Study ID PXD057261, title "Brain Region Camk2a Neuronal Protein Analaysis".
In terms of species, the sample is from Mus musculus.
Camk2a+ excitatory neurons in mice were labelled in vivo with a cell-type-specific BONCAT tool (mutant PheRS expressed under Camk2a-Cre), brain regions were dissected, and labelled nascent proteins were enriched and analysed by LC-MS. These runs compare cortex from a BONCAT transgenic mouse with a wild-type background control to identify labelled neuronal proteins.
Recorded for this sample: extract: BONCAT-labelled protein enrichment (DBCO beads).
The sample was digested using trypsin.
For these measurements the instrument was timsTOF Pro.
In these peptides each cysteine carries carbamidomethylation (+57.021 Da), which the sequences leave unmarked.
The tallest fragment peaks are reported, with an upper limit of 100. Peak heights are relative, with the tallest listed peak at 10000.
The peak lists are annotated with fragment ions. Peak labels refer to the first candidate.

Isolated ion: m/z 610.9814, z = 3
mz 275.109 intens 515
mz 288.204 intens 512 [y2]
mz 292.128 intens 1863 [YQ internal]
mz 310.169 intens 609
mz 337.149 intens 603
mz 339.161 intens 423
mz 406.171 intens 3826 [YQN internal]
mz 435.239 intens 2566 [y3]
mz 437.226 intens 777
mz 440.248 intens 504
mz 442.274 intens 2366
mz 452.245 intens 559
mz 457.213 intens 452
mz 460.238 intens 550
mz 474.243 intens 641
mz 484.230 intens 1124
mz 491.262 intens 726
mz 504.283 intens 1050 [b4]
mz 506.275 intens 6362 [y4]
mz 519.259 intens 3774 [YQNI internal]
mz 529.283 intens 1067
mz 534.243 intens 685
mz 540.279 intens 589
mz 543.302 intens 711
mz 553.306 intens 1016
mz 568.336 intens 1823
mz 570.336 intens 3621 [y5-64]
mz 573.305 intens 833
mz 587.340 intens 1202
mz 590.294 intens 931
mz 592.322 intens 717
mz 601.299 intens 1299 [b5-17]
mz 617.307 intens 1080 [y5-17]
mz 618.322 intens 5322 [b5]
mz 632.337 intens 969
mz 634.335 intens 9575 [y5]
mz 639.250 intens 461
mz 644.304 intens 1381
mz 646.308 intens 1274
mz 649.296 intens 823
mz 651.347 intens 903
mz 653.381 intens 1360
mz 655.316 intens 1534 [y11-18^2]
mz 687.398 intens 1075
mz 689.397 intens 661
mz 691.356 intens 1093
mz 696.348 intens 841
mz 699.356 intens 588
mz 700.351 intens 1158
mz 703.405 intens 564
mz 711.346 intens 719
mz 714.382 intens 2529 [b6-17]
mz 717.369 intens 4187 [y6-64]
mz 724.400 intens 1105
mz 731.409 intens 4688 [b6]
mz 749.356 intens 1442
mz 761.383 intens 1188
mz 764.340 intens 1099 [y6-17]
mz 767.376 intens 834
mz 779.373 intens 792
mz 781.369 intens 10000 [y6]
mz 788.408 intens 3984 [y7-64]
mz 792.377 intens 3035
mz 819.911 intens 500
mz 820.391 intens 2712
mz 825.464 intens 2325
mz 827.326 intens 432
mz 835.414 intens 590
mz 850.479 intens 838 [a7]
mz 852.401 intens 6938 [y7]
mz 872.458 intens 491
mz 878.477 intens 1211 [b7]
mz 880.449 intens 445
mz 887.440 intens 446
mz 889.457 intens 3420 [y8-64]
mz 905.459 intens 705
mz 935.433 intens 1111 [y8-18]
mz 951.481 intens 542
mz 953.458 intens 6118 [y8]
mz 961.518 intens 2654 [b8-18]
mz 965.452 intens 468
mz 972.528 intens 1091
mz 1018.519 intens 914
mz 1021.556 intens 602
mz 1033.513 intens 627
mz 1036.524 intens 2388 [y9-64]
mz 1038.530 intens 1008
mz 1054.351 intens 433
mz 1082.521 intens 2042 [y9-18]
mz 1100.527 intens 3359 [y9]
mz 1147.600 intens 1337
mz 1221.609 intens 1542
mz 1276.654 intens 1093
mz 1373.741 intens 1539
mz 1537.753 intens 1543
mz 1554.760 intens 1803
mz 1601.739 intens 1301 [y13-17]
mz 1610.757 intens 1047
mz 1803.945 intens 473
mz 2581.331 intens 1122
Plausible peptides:
1) LVYQNIFTAM(+15.99)QAM(+15.99)IR | confident, 99%
PTMs: oxidation on M10 and oxidation on M13
Calculated monoisotopic mass: 1829.9168 Da
Explained intensity: 60%
Bonds covered: 10 of 14
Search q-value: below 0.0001
Order not shown by the fragments: L1-Q4, I14-R15